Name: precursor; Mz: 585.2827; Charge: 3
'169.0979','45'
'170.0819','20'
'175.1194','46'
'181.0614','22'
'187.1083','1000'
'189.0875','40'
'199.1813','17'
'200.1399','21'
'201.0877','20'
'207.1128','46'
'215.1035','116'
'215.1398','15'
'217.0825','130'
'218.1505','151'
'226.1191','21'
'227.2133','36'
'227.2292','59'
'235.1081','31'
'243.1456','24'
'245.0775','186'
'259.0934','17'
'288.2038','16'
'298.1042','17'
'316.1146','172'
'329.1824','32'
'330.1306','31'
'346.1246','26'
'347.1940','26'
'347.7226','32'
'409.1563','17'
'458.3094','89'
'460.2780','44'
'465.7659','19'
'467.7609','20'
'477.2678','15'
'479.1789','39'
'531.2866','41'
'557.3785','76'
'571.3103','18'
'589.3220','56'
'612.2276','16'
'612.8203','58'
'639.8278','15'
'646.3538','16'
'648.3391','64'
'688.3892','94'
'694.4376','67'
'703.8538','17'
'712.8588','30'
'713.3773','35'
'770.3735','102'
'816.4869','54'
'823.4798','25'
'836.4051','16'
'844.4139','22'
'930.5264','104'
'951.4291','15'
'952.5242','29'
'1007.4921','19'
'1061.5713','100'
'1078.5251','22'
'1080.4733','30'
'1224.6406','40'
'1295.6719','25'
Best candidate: DVDEAYMNKVELEAK
Confidence in the match: near certain
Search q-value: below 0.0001 | Species: Danio rerio | Neutral mass: 1752.826 Da | Order not shown by the fragments: D1-V2, A14-K15
Fragment annotation:
'169.0979','45' (n/a)
'170.0819','20' (n/a)
'175.1194','46' (n/a)
'181.0614','22' (n/a)
'187.1083','1000' (a2+)
'189.0875','40' (n/a)
'199.1813','17' (n/a)
'200.1399','21' (y2-H2O+)
'201.0877','20' (internal-EA)
'207.1128','46' (internal-AY-CO)
'215.1035','116' (b2+)
'215.1398','15' (n/a)
'217.0825','130' (internal-DE-CO)
'218.1505','151' (y2+)
'226.1191','21' (n/a)
'227.2133','36' (n/a)
'227.2292','59' (n/a)
'235.1081','31' (internal-AY)
'243.1456','24' (internal-NK)
'245.0775','186' (internal-DE)
'259.0934','17' (n/a)
'288.2038','16' (n/a)
'298.1042','17' (internal-DEA-H2O)
'316.1146','172' (internal-DEA)
'329.1824','32' (y3-H2O+)
'330.1306','31' (b3+)
'346.1246','26' (n/a)
'347.1940','26' (y3+)
'347.7226','32' (n/a)
'409.1563','17' (internal-YMN)
'458.3094','89' (n/a)
'460.2780','44' (y4+)
'465.7659','19' (y8++)
'467.7609','20' (n/a)
'477.2678','15' (n/a)
'479.1789','39' (internal-DEAY)
'531.2866','41' (y9++)
'557.3785','76' (n/a)
'571.3103','18' (y5-H2O+)
'589.3220','56' (y5+)
'612.2276','16' (n/a)
'612.8203','58' (y10++)
'639.8278','15' (y11-NH3++)
'646.3538','16' (n/a)
'648.3391','64' (y11++)
'688.3892','94' (y6+)
'694.4376','67' (n/a)
'703.8538','17' (y12-H2O++)
'712.8588','30' (y12++)
'713.3773','35' (n/a)
'770.3735','102' (y13++)
'816.4869','54' (y7+)
'823.4798','25' (n/a)
'836.4051','16' (n/a)
'844.4139','22' (n/a)
'930.5264','104' (y8+)
'951.4291','15' (n/a)
'952.5242','29' (n/a)
'1007.4921','19' (n/a)
'1061.5713','100' (y9+)
'1078.5251','22' (n/a)
'1080.4733','30' (n/a)
'1224.6406','40' (y10+)
'1295.6719','25' (y11+)

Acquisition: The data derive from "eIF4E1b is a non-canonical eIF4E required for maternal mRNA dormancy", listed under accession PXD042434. The sample under study is from Danio rerio. The digest was prepared with trypsin. The experiment used HCD for fragmentation.